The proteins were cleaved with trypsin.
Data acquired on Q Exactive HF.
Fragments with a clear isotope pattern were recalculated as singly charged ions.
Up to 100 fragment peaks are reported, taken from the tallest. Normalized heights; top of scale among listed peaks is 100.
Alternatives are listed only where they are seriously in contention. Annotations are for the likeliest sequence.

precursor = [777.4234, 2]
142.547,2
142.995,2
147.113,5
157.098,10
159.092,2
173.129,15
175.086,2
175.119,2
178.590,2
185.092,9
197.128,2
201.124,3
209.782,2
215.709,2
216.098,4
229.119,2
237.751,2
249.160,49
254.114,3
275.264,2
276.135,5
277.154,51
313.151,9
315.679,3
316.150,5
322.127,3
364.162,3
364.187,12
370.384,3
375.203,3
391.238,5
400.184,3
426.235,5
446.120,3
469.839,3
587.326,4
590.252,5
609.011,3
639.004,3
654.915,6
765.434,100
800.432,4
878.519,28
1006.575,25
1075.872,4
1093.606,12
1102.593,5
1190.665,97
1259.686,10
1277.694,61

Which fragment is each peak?
147.113 y1, 391.238 y3, 765.434 y7, 878.519 y8, 1006.575 y9, 1093.606 y10, 1190.665 y11, 1277.694 y12, 277.154 b2, 364.187 b3, 587.326 y11-NH3(2+), 249.160 a2, 157.098 int. SP-CO, 185.092 int. SP, 216.098 int. SQ, 276.135 int. GAF, 313.151 int. PSQ, 375.203 int. GAFV, 400.184 int. SPSQ, 426.235 int. PSQI

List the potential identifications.
LYSPSQIGAFVLMK, firm

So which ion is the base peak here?
The ion y7 gives the peak at m/z 765.434; it corresponds to the last 7 residues (GAFVLMK), charge 1+.

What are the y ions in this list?
y1, y3, y7, y8, y9, y10, y11 and y12.